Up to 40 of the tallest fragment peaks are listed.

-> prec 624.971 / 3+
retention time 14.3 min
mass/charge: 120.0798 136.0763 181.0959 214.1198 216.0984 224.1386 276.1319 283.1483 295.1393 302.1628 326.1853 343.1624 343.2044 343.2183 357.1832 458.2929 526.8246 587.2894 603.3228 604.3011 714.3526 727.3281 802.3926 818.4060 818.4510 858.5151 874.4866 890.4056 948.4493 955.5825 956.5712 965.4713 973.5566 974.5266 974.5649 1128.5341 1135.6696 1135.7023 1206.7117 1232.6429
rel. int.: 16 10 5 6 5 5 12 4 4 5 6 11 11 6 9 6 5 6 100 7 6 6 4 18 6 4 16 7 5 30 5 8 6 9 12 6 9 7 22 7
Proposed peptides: {"VNEIMGTYFSQPYPAR": "near certain, 99%"}
Mods: none; Calculated mass: 1871.8876 Da; Matched intensity: 49%; Backbone bonds with an ion: 7 of 15; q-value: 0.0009; Order taken from the database: V1-N2, I4-T7, S10-Q11, P12-Y13, P14-R16
Ion assignments:
120.0798	imm F
136.0763	imm Y
214.1198	b2
302.1628	y5^2
343.1624	b3
343.2044	y3
603.3228	y5
714.3526	y6-17
727.3281	b7-18
818.4060	y7
890.4056	b8-18
948.4493	y8-17
965.4713	y8
1128.5341	y9

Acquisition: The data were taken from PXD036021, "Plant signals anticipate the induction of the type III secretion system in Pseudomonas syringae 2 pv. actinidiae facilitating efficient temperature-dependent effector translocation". Sample organism: Pseudomonas syringae. Secretome of Pseudomonas syringae pv. actinidiae biovar 3 was compared after 24 h in hrp-inducing minimal medium with or without kiwifruit or tomato leaf extract. The study asks how plant signals and temperature affect type III secretion and protein secretion. Culture supernatants concentrated (3 kDa), acetone precipitated, solubilized in urea/thiourea/CHAPS, trypsin digested; micro-LC C18, TripleTOF 5600+, DDA and DIA (SWATH) label-free. Digested with trypsin. Acquired on TripleTOF 5600.